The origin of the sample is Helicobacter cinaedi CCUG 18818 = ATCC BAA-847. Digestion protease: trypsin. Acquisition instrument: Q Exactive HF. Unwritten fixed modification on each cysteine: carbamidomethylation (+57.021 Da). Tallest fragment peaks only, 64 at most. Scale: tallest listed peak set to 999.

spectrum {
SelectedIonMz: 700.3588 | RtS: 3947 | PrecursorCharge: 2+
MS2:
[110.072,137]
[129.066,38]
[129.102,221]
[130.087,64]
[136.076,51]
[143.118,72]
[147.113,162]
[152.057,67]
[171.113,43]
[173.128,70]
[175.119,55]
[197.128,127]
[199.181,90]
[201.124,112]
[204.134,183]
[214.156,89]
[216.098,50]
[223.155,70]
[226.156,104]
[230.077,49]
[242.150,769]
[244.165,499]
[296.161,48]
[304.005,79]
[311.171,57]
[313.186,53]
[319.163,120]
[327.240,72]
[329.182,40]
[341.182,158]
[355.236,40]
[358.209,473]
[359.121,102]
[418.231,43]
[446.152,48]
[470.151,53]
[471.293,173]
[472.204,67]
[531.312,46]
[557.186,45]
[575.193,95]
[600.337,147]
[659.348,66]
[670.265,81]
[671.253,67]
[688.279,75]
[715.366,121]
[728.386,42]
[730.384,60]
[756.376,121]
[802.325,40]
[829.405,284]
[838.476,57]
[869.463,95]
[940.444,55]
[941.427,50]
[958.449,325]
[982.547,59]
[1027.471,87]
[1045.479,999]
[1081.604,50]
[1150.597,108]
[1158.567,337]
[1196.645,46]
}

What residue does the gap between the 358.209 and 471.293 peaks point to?
The spacing of 113.084 matches leucine or isoleucine (L/I), whose residue mass is 113.084.

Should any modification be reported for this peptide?
The answer is no.

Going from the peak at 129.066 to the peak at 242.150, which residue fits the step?
Subtraction gives 113.084, which matches the residue mass of leucine or isoleucine (L/I) (113.084).

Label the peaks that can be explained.
y1 147.113, y2 244.165, y3 358.209, y4 471.293, y5 600.337, y6 715.366, y7 829.405, y8 958.449, y9 1045.479, y10 1158.567, b2 129.066, b3 242.150, b4 355.236, y1-H2O 129.102, y1-NH3 130.087, y2-H2O 226.156, y3-NH3 341.182, y8-H2O 940.444, y8-NH3 941.427, y9-H2O 1027.471, a3 214.156, a4 327.240, int(GI-CO) 143.118, int(GI) 171.113, int(LS-CO) 173.128, int(LS) 201.124, int(ND) 230.077, int(END) 359.121, int(SEND) 446.152, int(NDEI) 472.204

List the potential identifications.
AGILSENDEINPK
Confidence: 0.99
Close rivals: none close

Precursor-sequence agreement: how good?
The m/z should be 700.3568 in theory, so the error is +2.8 ppm.